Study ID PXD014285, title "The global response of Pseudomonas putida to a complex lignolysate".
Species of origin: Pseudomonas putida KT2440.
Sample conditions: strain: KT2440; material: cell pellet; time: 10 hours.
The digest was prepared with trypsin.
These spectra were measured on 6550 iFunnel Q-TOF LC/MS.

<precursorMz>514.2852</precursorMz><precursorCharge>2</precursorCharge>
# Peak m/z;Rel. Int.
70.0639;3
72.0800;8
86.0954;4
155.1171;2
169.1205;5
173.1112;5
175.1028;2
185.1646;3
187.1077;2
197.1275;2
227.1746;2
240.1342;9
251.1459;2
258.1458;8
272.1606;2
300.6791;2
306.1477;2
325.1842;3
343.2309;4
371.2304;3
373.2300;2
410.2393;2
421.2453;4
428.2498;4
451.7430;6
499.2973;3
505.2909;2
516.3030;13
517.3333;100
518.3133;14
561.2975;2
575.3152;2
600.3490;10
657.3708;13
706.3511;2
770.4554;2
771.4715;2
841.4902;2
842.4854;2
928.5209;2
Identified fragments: y4 (505.29); y6 (770.46); y7 (841.49); y7++ (421.25); y8 (928.52); b2 (187.11); b3 (258.15); b3-H2O (240.13); imm(V) (72.08)
Peptide call: VSAKHAMKR (prob. 90%)
Modified residues: none
Formula: C43H78N16O11S
Theoretical neutral mass: 1026.5757 Da
Intensity explained: 15%
Bonds covered: 4 of 8
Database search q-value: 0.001
Protein match: Biotin carboxylase (accC, A0A4D6X3U4)
Protein positions: 121-129